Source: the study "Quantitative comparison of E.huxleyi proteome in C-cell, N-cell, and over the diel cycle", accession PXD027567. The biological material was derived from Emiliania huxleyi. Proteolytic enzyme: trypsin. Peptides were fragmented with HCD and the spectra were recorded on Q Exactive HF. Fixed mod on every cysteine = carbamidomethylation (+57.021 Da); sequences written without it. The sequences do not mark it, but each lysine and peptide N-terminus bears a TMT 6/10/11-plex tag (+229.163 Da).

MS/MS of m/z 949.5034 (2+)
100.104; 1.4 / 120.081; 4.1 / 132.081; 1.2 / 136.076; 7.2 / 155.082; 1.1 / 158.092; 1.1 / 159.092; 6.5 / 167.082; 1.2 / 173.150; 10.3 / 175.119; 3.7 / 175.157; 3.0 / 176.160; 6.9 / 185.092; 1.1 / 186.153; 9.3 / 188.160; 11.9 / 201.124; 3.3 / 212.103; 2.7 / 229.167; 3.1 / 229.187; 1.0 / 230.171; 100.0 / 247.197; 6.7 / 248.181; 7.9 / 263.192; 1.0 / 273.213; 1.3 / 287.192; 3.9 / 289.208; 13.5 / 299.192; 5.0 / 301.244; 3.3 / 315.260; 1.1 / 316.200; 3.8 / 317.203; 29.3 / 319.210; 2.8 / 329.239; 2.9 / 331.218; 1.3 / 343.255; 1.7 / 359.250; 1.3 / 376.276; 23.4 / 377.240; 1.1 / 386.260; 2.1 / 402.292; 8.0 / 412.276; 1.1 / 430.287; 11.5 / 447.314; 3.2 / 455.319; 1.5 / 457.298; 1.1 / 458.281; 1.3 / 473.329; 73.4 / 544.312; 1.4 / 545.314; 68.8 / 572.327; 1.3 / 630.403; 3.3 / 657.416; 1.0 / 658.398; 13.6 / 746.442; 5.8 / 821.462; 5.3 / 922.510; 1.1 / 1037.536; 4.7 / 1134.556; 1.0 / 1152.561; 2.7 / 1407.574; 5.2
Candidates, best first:
#1 SIDIYTDDSWPK, very high
Modifications: only the fixed ones
Molecular formula: C81[13C]8H134N16[15N]2O27
Error: +2.5 ppm
Neutral mass: 1896.992 Da
Residues the ladder does not order: S9-W10
Peak annotations: y1 +K (376.28); y2 +P (473.33); y4 +SW (746.44); b1 +S (317.20); b2 +I (430.29); b3 +D (545.31); b4 +I (658.40); b5 +Y (821.46); b6 +T (922.51); b7 +D (1037.54); b8 +D (1152.56); y1-17 (359.25); y2-18 (455.32); b2-18 (412.28); b8-18 (1134.56); a1 (289.21); a2 (402.29); a4 (630.40); Imm-Y (136.08); Imm-W (159.09); cleaved tag (230.17)